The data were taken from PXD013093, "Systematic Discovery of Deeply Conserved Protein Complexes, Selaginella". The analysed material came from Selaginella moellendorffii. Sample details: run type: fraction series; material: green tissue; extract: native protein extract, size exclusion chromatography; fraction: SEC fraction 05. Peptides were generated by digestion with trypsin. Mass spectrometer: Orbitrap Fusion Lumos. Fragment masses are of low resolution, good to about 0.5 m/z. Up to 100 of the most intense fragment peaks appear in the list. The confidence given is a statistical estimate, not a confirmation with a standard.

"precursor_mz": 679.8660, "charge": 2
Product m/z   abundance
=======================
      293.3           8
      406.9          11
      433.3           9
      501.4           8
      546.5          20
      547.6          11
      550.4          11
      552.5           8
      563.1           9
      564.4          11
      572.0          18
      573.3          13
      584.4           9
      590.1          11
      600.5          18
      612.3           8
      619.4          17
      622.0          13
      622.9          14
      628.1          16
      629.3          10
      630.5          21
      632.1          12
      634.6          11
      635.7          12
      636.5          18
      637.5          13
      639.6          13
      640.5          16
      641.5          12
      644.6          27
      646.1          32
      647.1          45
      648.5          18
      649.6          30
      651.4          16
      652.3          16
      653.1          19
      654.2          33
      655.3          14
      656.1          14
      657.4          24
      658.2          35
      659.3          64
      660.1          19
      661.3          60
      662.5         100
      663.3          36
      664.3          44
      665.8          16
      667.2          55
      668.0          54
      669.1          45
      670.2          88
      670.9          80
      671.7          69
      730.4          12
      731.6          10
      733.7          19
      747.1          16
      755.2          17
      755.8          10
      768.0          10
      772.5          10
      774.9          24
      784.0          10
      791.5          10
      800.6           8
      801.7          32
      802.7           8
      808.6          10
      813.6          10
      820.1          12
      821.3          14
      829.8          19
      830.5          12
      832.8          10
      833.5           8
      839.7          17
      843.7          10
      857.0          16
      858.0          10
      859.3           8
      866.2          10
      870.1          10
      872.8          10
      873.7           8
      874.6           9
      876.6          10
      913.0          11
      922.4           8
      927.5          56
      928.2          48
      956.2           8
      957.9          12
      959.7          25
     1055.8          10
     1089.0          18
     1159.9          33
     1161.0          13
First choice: AKAESAAAIIEER
Chance of being right: 99%
Modified residues: none
Molecular formula: C57H99N17O21
Theoretical neutral mass: 1357.7201 Da
Matched intensity: 13%
Backbone bonds with an ion: 8 of 12
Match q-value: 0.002
Neutral mass: 1357.717 Da
Fragment matches:
ion	m/z
parent-H2O++	670.9
y11	1159.9
y7	801.7
y9	959.7
y4	546.5
y11 M+1	1161.0
y6	730.4
b9	813.6
b11	1055.8
y8	872.8
y3	433.3
y7 M+1	802.7